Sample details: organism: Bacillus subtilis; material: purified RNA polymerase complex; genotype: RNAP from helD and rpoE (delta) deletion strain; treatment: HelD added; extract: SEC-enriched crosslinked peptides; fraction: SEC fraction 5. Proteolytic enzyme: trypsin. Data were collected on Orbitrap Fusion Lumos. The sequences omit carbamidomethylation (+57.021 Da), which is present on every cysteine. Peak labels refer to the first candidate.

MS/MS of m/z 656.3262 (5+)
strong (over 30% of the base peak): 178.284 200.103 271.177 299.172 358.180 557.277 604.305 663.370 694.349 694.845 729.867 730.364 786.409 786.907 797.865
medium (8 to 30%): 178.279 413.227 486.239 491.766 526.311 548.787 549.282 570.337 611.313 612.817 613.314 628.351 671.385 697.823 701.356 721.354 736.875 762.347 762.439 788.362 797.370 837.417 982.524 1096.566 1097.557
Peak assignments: 730.364 (y(12)++ 13C), 729.867 (y(12)++), 694.845 (y(11)++ 13C), 694.349 (y(11)++), 786.907 (y(13)++ 13C), 786.409 (y(13)++), 663.370 (y(5)+), 200.103 (b(3)+), 604.305 (y(10)-NH3++), 299.172 (b(4)+), 271.177 (a(4)+), 797.865 (b(16)++ 13C), 613.314 (y(10)++ 13C), 413.227 (y(3)+), 797.370 (b(16)++), 982.524 (y(8)+), 548.787 (y(9)++), 526.311 (y(4)+), 612.817 (y(10)++), 788.362 (b(9)+), 491.766 (y(8)++), 762.439 (y(6)+), 721.354 (y(12)-NH3++), 1096.566 (y(9)+)
Possible peptides:
1. AGAVGEGM[Oxidation]VFKNTDEALLAYQNGYVHLHTR (90%)
Modified residues: oxidation on M8
Calculated monoisotopic mass: 3276.5986 Da
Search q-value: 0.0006
Measured neutral mass: 3276.595 Da